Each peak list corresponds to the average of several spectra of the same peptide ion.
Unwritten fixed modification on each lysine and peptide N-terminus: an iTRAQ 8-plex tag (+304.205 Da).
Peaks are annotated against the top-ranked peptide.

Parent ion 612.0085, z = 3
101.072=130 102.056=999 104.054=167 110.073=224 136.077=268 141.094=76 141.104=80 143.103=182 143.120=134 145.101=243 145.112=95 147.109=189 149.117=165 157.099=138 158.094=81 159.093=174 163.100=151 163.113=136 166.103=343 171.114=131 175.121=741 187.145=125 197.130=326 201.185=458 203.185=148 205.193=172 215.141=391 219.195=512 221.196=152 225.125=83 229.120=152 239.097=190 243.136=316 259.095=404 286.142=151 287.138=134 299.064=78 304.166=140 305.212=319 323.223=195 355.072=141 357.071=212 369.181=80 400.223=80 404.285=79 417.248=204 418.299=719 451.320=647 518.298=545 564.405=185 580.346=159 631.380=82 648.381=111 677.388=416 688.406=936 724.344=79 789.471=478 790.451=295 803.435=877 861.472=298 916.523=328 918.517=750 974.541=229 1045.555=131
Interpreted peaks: 102.056 [imm(E)] | 158.094 [y1-NH3+] | 175.121 [y1+] | 286.142 [IDG internal] | 287.138 [y2-NH3+] | 304.166 [y2+] | 305.212 [intact tag] | 400.223 [y3-NH3+] | 417.248 [y3+] | 418.299 [b1+] | 518.298 [y4+] | 631.380 [y5+] | 688.406 [y6+] | 789.471 [b4+] | 803.435 [y7+] | 916.523 [y8+] | 918.517 [b5+] | 1045.555 [y9+]
Top hit: LEELEIDGLTLER
Certainty: secure, 99%
Elemental formula: C73[13C]7H136N19[15N]O28; Calculated monoisotopic mass: 1833.0038 Da; Share of listed intensity explained: 44%; Bond coverage: 10 of 12; Protein match: Guanosine-5'-triphosphate,3'-diphosphate pyrophosphatase (gppA, P25552); Location: 249-261

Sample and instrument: Material from Escherichia coli was analysed. The fragmentation method was HCD.